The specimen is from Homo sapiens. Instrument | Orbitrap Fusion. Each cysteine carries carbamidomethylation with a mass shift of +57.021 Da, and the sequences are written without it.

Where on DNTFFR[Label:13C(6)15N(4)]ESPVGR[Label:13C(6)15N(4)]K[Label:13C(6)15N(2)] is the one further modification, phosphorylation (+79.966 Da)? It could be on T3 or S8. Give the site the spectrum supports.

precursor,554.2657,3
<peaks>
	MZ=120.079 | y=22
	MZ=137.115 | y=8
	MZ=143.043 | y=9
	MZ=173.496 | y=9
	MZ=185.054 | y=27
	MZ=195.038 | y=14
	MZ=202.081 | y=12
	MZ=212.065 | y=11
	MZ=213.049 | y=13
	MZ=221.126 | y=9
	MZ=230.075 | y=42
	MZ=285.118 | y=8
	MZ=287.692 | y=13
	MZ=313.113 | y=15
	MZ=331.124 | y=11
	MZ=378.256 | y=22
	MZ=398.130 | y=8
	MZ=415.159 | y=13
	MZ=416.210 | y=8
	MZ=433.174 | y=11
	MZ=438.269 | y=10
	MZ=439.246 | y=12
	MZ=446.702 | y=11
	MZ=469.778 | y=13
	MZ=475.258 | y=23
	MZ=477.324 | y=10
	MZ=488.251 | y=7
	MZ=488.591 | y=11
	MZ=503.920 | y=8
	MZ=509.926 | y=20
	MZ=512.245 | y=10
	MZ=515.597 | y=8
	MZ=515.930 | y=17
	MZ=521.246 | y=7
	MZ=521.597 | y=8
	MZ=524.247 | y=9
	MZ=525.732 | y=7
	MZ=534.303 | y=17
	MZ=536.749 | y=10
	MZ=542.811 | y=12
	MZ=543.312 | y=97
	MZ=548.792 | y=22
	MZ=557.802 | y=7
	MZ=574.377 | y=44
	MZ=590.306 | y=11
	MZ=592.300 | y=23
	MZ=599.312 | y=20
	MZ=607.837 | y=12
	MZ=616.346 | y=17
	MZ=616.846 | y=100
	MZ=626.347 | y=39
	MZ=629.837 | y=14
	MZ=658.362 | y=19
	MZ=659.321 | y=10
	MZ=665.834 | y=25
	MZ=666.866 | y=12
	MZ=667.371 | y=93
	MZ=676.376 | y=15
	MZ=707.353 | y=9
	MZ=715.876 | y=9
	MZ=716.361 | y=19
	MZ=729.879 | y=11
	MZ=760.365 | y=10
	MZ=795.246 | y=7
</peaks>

It sits on S8: DNTFFR[Label:13C(6)15N(4)]ES[Phospho]PVGR[Label:13C(6)15N(4)]K[Label:13C(6)15N(2)]. Ion(s) b3 at 331.124, y9²⁺ at 592.300 and y10²⁺ at 665.834: match for S8, no match for T3.

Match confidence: firm
Fragment annotation:
120.079 → immonium F
137.115 → y1-H2O
202.081 → a2
212.065 → b2-H2O
213.049 → b2-NH3
230.075 → b2
287.692 → y5²⁺
313.113 → b3-H2O
331.124 → b3
378.256 → y3
469.778 → y8-H3PO4²⁺
477.324 → y4
543.312 → y9-H3PO4²⁺
574.377 → y5
592.300 → y9²⁺
616.846 → y10-H3PO4²⁺
665.834 → y10²⁺
667.371 → y11-H3PO4²⁺
707.353 → y11-H2O²⁺
716.361 → y11²⁺